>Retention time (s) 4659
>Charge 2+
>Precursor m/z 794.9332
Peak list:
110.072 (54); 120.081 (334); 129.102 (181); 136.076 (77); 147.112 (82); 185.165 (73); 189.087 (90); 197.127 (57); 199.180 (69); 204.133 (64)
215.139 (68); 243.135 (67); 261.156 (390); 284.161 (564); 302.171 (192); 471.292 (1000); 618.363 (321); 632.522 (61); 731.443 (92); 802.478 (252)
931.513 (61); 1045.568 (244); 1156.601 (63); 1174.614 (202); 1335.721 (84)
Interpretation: TSLLENEALFPIGGK 99%
PTMs: none
Monoisotopic mass: 1587.8508 Da
Cleavages seen: 12 of 14
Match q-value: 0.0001
Fragment ions: 147.112 = y1; 204.133 = y2; 261.156 = y3; 471.292 = y5; 618.363 = y6; 731.443 = y7; 802.478 = y8; 931.513 = y9; 1045.568 = y10; 1174.614 = y11; 189.087 = b2; 302.171 = b3; 129.102 = y1-H2O; 1156.601 = y11-H2O; 284.161 = b3-H2O; 215.139 = internal-LE-CO; 243.135 = internal-LE; 120.081 = imm(F)

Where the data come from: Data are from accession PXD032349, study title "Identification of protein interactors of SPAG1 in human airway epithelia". Sample origin: Homo sapiens. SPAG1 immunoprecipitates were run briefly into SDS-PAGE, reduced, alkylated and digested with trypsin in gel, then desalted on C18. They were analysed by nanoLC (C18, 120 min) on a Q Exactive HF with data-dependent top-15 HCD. The sample was digested using trypsin. MS instrument: Q Exactive HF | fragmentation: HCD.